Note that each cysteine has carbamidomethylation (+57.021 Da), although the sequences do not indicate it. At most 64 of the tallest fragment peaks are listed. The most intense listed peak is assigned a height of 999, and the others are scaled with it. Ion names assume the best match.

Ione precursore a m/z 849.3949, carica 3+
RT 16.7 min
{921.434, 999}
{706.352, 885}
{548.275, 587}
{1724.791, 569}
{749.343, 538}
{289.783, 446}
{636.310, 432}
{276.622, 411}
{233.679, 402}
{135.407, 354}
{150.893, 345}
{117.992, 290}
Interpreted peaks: 921.434 [y10] | 706.352 [y8] | 548.275 [y6] | 749.343 [b14(2+)]
Hits:
1. KVKHLDGEEDGSSDQSQASGTTGGR (low, 60%)
2. none of these (low, 40%)
Observed mass: 2545.163 Da

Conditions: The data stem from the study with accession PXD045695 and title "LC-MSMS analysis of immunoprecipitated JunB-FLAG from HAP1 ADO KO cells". The sample was sourced from Homo sapiens. Conditions of this sample: strain: HAP1; material: cells; genotype: ADO knockout, transfected with JUNB-FLAG plasmid; health: chronic myelogenous leukemia derived cell line; treatment: non-targeting control siRNA; dose: 25 nM siRNA; medium: IMDM; extract: JUNB-FLAG immunoprecipitation (Flag-Trap), Arg-C digest. Acquired on Orbitrap Eclipse with HCD.